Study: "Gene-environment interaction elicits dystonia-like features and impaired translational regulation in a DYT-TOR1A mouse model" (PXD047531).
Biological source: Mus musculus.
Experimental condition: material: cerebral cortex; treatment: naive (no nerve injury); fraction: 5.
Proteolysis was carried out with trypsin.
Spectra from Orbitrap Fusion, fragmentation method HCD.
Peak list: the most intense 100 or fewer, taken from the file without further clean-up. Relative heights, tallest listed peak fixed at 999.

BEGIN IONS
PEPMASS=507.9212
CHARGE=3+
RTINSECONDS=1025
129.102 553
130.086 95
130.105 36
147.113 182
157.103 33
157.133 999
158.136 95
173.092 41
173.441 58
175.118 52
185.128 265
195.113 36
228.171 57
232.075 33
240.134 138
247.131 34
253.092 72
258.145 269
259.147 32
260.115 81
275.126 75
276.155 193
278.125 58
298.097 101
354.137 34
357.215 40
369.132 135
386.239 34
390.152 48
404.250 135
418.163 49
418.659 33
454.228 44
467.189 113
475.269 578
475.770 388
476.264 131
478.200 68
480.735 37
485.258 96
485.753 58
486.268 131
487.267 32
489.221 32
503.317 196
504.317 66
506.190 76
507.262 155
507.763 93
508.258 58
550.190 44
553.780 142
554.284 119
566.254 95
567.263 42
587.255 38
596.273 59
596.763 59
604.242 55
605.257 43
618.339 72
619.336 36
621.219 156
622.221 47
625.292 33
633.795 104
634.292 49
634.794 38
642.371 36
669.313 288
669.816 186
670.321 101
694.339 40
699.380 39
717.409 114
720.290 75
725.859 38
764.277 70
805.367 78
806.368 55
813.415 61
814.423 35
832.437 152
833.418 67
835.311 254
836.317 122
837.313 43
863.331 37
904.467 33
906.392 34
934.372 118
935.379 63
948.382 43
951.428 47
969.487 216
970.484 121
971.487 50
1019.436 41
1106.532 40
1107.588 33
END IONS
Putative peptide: ALAC[Carbamidomethyl]HHDVDVKEK (confidence 0.99)
Chemical formula: C64H104N20O21S
Precursor error: +0.8 ppm
Share of listed intensity explained: 57%
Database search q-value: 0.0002
Taxon: Mus musculus
Order not shown by the fragments: none
Peak labels:
y1-H2O	129.102
y1-NH3	130.086
y1-H2O M+1	130.105
y1	147.113
a2	157.133
a2 M+1	158.136
b2	185.128
a3	228.171
int(AC[Carbamidomethyl])	232.075
int(HH-CO)	247.131
int(HD)	253.092
y2-H2O	258.145
y2-H2O M+1	259.147
int(HH)	275.126
y2	276.155
int(C[Carbamidomethyl]H)	298.097
int(VKE)	357.215
int(AC[Carbamidomethyl]H)	369.132
y3-H2O	386.239
int(HHD)	390.152
y3	404.250
int(HDVD)	467.189
y8^2	485.258
int(HHDV)	489.221
y4	503.317
y4 M+1	504.317
int(AC[Carbamidomethyl]HH)	506.190
y9^2	553.780
y9^2 M+1	554.284
y5	618.339
y10-NH3^2	625.292
y10^2	633.795
y10^2 M+1	634.292
y10^2 M+2	634.794
y11^2	669.313
y11^2 M+1	669.816
y11^2 M+2	670.321
y6	717.409
y12^2	725.859
y7	832.437
y8	969.487
y8 M+1	970.484
y8 M+2	971.487
b9	1019.436